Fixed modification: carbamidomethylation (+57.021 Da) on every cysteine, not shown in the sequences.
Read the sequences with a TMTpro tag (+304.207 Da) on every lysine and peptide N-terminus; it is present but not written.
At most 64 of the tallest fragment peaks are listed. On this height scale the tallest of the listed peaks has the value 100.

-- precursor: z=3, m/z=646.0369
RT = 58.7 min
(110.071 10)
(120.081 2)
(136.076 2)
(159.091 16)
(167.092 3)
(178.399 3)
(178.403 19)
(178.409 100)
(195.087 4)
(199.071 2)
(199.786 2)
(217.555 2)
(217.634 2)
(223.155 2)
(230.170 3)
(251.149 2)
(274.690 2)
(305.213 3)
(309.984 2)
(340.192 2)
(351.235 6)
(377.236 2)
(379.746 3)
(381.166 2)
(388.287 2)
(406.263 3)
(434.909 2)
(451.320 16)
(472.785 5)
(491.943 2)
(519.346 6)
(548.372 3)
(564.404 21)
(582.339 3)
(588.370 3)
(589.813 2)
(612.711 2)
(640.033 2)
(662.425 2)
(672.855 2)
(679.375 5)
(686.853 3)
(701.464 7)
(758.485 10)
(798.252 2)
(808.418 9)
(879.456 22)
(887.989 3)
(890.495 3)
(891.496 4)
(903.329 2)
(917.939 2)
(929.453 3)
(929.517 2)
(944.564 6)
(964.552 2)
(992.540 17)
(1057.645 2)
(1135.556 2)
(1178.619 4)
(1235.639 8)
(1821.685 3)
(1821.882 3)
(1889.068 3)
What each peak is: 451.320 y1 +K, 564.404 y2 +L, 701.464 y3 +H, 351.235 y3²⁺, 758.485 y4 +G, 379.746 y4²⁺, 944.564 y5 +W, 472.785 y5²⁺, 1057.645 y6 +L, 406.263 b1 +T, 519.346 b2 +L, 679.375 b3 +C, 808.418 b4 +E, 879.456 b5 +A, 992.540 b6 +L, 1178.619 b7 +W, 1235.639 b8 +G, 686.853 b9²⁺ +H, 640.033 parent-H2O³⁺, 167.092 internal GH-CO, 195.087 internal GH, 223.155 internal HL-CO, 251.149 internal HL, 381.166 internal WGH, 110.071 immonium H, 159.091 immonium W, 305.213 whole tag
Proposed peptide: TLCEALWGHLK
Probability: 0.99
Elemental formula: C76[13C]14H144N18[15N]4O22S; Error: -0.4 ppm; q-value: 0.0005; From protein: Nuclear pore complex protein Nup98-Nup96 (NUP98, P52948); Protein's organism: Homo sapiens; Cleavage: one end was not made by the enzyme

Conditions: Sample origin: Homo sapiens. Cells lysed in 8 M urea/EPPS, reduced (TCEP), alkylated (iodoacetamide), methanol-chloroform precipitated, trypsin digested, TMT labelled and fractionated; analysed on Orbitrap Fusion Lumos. Digest: trypsin. Fragmentation was carried out by HCD, with Orbitrap Fusion Lumos as the instrument.